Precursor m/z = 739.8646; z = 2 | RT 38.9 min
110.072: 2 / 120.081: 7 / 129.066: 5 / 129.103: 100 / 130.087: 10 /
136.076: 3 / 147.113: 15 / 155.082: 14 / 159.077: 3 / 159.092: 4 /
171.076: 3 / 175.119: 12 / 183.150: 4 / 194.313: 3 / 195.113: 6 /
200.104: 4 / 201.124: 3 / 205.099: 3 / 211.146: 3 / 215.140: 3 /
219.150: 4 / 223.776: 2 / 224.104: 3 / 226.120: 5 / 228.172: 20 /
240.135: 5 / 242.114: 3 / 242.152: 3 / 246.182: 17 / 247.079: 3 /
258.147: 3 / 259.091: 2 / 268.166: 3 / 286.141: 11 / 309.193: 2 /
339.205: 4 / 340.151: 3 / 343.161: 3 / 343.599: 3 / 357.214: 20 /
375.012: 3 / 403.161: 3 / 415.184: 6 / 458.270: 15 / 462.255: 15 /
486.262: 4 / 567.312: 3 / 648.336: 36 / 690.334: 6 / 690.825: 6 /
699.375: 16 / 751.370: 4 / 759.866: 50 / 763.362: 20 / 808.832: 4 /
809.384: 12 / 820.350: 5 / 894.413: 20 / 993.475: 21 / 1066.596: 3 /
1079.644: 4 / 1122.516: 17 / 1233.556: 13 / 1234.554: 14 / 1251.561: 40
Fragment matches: 147.11 = y1, 246.18 = y2, 462.26 = y4, 648.34 = y5, 763.36 = y6, 894.41 = y7, 993.48 = y8, 1122.52 = y9, 1251.56 = y10, 690.33 = y11 2+, 228.17 = b2, 357.21 = b3, 486.26 = b4, 1233.56 = b10, 129.10 = y1-H2O, 130.09 = y1-NH3, 211.15 = b2-NH3, 339.21 = b3-H2O, 567.31 = b5-H2O, 240.14 = internal-KE-H2O, 258.15 = internal-KE, 403.16 = internal-WSE, 159.09 = Imm-W, 1234.55 = b10 isotope
Assignment: VKEEVMDWSEVK - confident, 99%
Modified residues: none | Molecular formula: C65H103N15O22S | Error: +1.6 ppm | Explained intensity: 62% | Bond coverage: 10 of 11 | From protein: Box C/D snoRNA protein 1 (ZNHIT6, Q9NWK9) | Taxon: Homo sapiens | Neutral mass: 1477.715 Da | Stretches of unproven order: S9-E10

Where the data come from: The sample under study is from Homo sapiens. Protease: trypsin. Acquired with HCD fragmentation.